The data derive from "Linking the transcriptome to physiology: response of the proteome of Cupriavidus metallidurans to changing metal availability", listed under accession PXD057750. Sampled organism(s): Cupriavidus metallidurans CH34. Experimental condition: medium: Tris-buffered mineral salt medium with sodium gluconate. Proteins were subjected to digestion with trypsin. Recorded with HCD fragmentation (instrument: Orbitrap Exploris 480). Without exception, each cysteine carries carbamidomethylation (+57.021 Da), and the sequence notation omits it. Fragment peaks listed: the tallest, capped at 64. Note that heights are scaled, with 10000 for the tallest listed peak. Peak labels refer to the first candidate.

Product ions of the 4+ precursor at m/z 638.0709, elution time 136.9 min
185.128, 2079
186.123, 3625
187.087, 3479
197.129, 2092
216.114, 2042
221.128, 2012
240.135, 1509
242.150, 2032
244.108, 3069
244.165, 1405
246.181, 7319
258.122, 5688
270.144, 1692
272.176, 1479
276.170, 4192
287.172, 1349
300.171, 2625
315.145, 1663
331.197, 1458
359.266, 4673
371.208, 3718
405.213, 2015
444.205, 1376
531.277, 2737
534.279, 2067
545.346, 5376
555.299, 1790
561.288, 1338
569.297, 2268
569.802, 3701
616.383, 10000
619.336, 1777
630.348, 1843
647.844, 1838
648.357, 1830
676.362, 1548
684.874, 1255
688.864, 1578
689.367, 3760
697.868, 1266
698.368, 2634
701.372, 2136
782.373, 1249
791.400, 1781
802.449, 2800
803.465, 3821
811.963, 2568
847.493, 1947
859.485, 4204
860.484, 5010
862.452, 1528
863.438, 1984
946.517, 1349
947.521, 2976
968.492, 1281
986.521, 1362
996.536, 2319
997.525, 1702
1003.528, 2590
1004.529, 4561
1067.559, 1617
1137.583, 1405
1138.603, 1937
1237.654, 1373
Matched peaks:
244.165: y2 +PK
331.197: y3 +S
531.277: y5 +AE
630.348: y6 +V
Peptide matches:
- TALQNAASVASLMLTTDCAVAESPK 60%